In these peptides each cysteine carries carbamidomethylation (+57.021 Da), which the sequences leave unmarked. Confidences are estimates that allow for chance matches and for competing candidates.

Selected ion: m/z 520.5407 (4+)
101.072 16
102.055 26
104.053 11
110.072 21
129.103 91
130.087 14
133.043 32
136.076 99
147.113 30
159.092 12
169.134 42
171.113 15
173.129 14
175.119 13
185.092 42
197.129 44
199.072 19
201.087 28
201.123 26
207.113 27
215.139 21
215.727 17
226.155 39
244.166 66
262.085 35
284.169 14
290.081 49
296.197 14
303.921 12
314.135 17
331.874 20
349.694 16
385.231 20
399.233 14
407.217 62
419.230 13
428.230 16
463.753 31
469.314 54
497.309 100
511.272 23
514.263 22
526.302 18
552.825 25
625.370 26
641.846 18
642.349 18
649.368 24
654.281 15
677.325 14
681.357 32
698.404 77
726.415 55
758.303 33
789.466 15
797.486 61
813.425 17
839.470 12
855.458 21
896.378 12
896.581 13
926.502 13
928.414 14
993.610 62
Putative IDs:
* VKELNNVCEPVVTQPKPK 90%
Modified residues: only the fixed ones | Elemental formula: C91H155N25O28S | Theoretical neutral mass: 2078.1194 Da | Error: +6.9 ppm | Explained intensity: 40% | Bonds covered: 7 of 17 | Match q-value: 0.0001 | Precursor neutral mass: 2078.134 Da | Order not shown by the fragments: V1-N6, C8-E9, P10-V11, V12-Q14, P15-K16
Ion assignments: 147.113 (y1); 244.166 (y2); 469.314 (y4); 797.486 (y7); 993.610 (y9); 497.309 (y9++); 331.874 (y9+++); 641.846 (y11++); 428.230 (y11+++); 349.694 (b6++); 399.233 (b7++); 129.103 (y1-H2O); 130.087 (y1-NH3); 226.155 (y2-H2O); 552.825 (y10-H2O++); 681.357 (b6-NH3); 296.197 (internal PVV); 101.072 (immonium Q); 102.055 (immonium E); 133.043 (immonium C(cam)); 642.349 (y11++ isotope)

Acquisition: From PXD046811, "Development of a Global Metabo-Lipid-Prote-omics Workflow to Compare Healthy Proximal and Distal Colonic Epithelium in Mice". The sample originates from Mus musculus. Sample conditions: genotype: wild type; health: healthy. The protease here was trypsin. Instrument: Q Exactive HF-X; fragmentation: HCD.